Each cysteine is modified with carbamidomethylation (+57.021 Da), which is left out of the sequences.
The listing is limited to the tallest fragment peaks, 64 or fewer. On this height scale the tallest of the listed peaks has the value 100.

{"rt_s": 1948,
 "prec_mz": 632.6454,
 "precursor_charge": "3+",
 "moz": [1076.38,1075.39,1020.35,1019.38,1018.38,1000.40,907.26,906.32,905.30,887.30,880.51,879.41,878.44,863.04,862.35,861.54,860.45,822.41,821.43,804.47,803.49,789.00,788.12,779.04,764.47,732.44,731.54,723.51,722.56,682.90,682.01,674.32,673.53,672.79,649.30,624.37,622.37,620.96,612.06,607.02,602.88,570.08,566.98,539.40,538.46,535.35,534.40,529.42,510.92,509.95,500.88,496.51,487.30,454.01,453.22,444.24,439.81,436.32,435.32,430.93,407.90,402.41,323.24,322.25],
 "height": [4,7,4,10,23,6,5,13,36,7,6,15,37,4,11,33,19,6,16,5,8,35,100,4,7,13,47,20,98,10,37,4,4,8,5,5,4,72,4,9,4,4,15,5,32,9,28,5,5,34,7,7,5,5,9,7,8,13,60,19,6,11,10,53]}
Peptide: IGTGDTECALGGETVLFR
Estimated confidence: 0.99
Chemical formula: C80H130N22O29S
Theoretical neutral mass: 1894.9095 Da
Share of listed intensity explained: 73%
Backbone bonds with an ion: 10 of 17
Measured neutral mass: 1894.914 Da
Residues whose order the peaks leave open: I1-D5, T6-E7, C8-A9, E13-T14
Ions assigned:
788.12	b16++
722.56	b15-H2O++
435.32	y3
322.25	y2
731.54	b15++
682.01	b14++
878.44	y8
905.30	b9
509.95	b10++
861.54	b17++
538.46	b11++
534.40	y4
1018.38	b10
860.45	y8-H2O
821.43	y7
879.41	y8 13C
566.98	b12++
436.32	y3 13C
906.32	b9 13C
1019.38	b10 13C
453.22	b9++
535.35	y4 13C
439.81	y8++
803.49	y7-H2O
672.79	b14-H2O++
764.47	y6
887.30	b9-H2O
1075.39	b11
444.24	b5
822.41	y7 13C
1000.40	b10-H2O
804.47	y7-H2O 13C
487.30	y9-H2O++
674.32	b7
1076.38	b11 13C

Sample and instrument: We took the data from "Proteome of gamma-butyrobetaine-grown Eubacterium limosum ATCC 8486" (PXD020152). Source organism: Eubacterium limosum. Recorded for this sample: strain: ATCC 8486; genome: CP019962.1; material: cells; treatment: gamma-butyrobetaine as growth substrate; dose: 50 mM; medium: defined anaerobic low salt medium. Protein cleavage by trypsin. The mass spectrometer was Orbitrap Fusion. Fragment tolerance: 0.5 m/z.